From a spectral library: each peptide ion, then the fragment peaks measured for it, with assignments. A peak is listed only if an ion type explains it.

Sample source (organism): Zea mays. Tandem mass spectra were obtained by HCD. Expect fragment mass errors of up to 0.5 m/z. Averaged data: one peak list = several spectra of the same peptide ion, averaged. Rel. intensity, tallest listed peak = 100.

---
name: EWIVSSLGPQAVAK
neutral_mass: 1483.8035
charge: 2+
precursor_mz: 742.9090
productMz: [316.03, 957.47, 1056.54, 288.07, 298.01, 670.39, 958.48, 1169.70, 411.10, 613.36, 429.09, 783.44, 1057.60, 130.04, 870.51, 218.13, 1170.73, 300.17, 671.41, 159.04, 388.18, 129.17, 147.07, 597.24, 784.28, 871.31, 528.39, 614.32, 430.21]
intensity: [100, 97, 76, 72, 68, 65, 38, 36, 34, 34, 33, 33, 32, 21, 21, 20, 18, 17, 16, 15, 15, 11, 10, 10, 10, 9, 8, 8, 8]
annotation: ["b2", "y10", "y11", "a2", "b2-H2O", "y7", "y10+i", "y12", "b3-H2O", "y6", "b3", "y8", "y11+i", "y1-NH3", "y9", "y2", "y12+i", "y3-NH3", "y7+i", "immonium W", "y4", "y1-H2O", "y1", "b5-H2O", "y8+i", "y9+i", "b4", "y6+i", "b3+i"]
Certainty: secure

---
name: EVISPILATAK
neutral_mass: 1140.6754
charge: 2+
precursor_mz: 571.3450
productMz: [201.20, 713.57, 800.58, 913.66, 357.36, 229.16, 503.43, 211.14, 714.56, 801.63, 411.33, 324.30, 390.32, 616.51, 319.23, 914.66, 401.07, 147.19, 782.55, 695.54, 504.37, 218.17, 342.21, 372.26, 391.50, 895.72, 485.40, 617.57, 412.35]
intensity: [100, 93, 76, 49, 44, 38, 34, 25, 21, 21, 20, 19, 18, 16, 14, 14, 9, 7, 5, 5, 5, 5, 4, 4, 4, 3, 3, 3, 3]
annotation: ["a2", "y7", "y8", "y9", "y7²⁺", "b2", "y5", "b2-H2O", "y7+i", "y8+i", "b4-H2O", "b3-H2O", "y4", "y6", "y3", "y9+i", "y8²⁺", "y1", "y8-H2O", "y7-H2O", "y5+i", "y2", "b3", "y4-H2O", "y4+i", "y9-H2O", "y5-H2O", "y6+i", "b4-H2O+i"]
Certainty: secure

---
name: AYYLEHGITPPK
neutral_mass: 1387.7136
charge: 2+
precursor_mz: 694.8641
productMz: [136.09, 341.23, 235.11, 147.08, 129.07, 244.13, 207.15, 749.57, 612.47, 398.22, 474.21, 442.32, 834.50, 878.52, 1154.67, 991.63, 1030.60]
intensity: [100, 78, 45, 42, 39, 37, 35, 30, 25, 25, 24, 22, 21, 21, 18, 17, 16]
annotation: ["immonium Y", "y3", "b2", "y1", "y1-H2O", "y2", "a2", "y7", "y6", "b3", "b8²⁺", "y4", "b7", "y8", "y10", "y9", "b9-H2O"]
Certainty: secure